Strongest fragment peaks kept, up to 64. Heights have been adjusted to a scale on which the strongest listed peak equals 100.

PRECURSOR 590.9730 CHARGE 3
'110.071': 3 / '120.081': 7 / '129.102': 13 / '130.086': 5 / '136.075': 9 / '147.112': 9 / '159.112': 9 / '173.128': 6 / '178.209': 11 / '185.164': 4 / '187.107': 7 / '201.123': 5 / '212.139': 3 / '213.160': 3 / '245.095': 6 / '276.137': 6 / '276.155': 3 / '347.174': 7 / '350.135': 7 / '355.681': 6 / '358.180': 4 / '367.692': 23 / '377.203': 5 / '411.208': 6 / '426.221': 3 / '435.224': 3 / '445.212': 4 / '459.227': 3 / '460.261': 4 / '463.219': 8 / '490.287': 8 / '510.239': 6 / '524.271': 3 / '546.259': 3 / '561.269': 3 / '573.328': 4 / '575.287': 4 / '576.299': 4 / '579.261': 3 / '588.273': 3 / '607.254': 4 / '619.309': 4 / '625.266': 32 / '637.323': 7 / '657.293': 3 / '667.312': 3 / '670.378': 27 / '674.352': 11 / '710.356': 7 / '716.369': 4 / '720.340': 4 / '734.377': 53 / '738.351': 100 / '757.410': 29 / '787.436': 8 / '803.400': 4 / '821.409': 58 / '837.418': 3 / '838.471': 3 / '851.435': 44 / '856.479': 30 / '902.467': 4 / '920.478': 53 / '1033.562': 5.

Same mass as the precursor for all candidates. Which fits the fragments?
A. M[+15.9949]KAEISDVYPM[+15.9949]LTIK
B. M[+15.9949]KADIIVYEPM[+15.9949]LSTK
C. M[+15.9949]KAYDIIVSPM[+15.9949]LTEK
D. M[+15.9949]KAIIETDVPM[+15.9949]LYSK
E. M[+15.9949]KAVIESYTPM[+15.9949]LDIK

Option C. The matched b and y ions number 3 for A, 7 for B, 18 for C, 5 for D and 3 for E.

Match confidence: almost certain, 99%
Fragment ions: 738.351 b6+, 821.409 y7+, 734.377 y6+, 920.478 y8+, 851.435 b7+, 625.266 b5+, 856.479 y8-CH4SO+, 757.410 y7-CH4SO+, 670.378 y6-CH4SO+, 367.692 y6++, 129.102 y1-H2O+, 674.352 b6-CH4SO+, 147.112 y1+, 159.112 int VS-CO, 136.075 imm Y, 463.219 int AYDI, 787.436 b7-CH4SO+, 490.287 y4+, 187.107 int VS, 637.323 y5+, 347.174 b3+, 350.135 int AYD, 710.356 a6+, 276.137 b2+, 510.239 b4+, 411.208 y7++, 245.095 int PM[+15.9949], 1033.562 y9+, 377.203 y3+, 130.086 y1-NH3+, 607.254 b5-H2O+, 720.340 b6-H2O+, 803.400 y7-H2O+, 358.180 int PM[+15.9949]L, 185.164 int IV-CO, 716.369 y6-H2O+, 573.328 y5-CH4SO+, 619.309 y5-H2O+, 902.467 y8-H2O+, 445.212 int SPM[+15.9949]L, 459.227 int PM[+15.9949]LT, 426.221 b7++, 213.160 int IV, 561.269 b5-CH4SO+, 212.139 b2-CH4SO+, 276.155 y2+, 588.273 int PM[+15.9949]LTE